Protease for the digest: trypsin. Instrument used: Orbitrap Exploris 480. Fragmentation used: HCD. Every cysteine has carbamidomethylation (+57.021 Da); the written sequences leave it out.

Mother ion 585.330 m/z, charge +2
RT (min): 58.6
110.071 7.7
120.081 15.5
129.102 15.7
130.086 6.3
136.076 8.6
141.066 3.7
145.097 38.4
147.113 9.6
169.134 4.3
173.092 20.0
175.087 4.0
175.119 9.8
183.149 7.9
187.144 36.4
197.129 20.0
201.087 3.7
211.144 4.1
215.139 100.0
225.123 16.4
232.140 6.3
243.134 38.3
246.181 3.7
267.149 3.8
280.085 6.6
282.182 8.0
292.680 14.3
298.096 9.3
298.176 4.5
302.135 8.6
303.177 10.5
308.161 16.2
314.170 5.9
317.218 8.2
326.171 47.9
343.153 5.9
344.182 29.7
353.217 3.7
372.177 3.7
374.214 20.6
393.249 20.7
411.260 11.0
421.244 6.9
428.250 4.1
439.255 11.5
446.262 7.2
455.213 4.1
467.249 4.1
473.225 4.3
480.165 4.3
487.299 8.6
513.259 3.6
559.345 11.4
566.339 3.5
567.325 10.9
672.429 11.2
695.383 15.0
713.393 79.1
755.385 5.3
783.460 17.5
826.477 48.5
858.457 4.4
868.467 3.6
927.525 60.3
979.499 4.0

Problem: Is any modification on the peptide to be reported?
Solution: None.

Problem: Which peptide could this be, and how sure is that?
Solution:
1. ELTLEPIAAGR (almost certain, 99%)

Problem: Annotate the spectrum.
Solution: 175.119 (y1); 183.149 (internal PI-CO); 211.144 (internal PI); 215.139 (a2); 225.123 (b2-H2O); 232.140 (y2); 243.134 (b2); 282.182 (internal PIA); 292.680 (y6^2+); 303.177 (y3); 326.171 (b3-H2O); 344.182 (b3); 353.217 (internal PIAA); 374.214 (y4); 439.255 (b4-H2O); 487.299 (y5); 567.325 (y6-NH3); 695.383 (y7-H2O); 713.393 (y7); 826.477 (y8); 927.525 (y9)